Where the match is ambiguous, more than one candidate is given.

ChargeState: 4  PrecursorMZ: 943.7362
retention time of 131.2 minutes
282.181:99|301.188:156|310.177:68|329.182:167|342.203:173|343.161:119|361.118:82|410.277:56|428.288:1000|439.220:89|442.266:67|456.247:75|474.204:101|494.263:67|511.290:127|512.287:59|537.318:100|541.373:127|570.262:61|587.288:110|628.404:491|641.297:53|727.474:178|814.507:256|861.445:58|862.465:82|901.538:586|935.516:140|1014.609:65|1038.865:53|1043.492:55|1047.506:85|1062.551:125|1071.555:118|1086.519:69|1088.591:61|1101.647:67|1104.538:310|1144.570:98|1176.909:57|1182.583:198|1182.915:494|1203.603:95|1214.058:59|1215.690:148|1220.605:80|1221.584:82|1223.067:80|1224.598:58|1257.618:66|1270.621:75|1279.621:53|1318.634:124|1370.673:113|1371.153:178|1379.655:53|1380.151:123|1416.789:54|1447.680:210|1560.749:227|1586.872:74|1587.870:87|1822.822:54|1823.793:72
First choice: LLDNMAEFFRPTEQDLQHGNSINSLSSVSLPLAK, high
Modified residues: none
Elemental formula: C165H263N45O54S
Organism: Mus musculus
Stretches of unproven order: E7-Q17, G19-I22, P31-K34
What each peak is:
m/z 428.288: y4
m/z 541.373: y5
m/z 628.404: y6
m/z 727.474: y7
m/z 814.507: y8
m/z 901.538: y9
m/z 1014.609: y10
m/z 1101.647: y11
m/z 1215.690: y12
m/z 1586.872: y16
m/z 862.465: y17++
m/z 1038.865: y28+++
m/z 1062.551: y29+++
m/z 1182.583: y32+++
m/z 342.203: b3
m/z 456.247: b4
m/z 587.288: b5
m/z 1379.655: b24++
m/z 410.277: y4-H2O
m/z 442.266: y9-H2O++
m/z 439.220: b4-NH3
m/z 570.262: b5-NH3
m/z 641.297: b6-NH3
m/z 1214.058: b21-NH3++
m/z 1371.153: b24-NH3++
m/z 282.181: internal-PLA
m/z 343.161: internal-LDN
m/z 361.118: internal-DNM
m/z 474.204: internal-LDNM
m/z 1182.915: y32+++ isotope
m/z 1380.151: b24++ isotope
m/z 1587.870: y16 isotope

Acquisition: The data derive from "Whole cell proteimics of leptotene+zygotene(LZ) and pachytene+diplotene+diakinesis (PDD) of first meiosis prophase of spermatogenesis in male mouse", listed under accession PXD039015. The analysed material came from Mus musculus. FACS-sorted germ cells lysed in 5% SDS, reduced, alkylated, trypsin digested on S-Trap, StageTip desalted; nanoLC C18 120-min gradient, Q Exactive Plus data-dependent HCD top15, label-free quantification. Enzymatic digestion was performed using trypsin. MS instrument: Q Exactive Plus | fragmentation: HCD.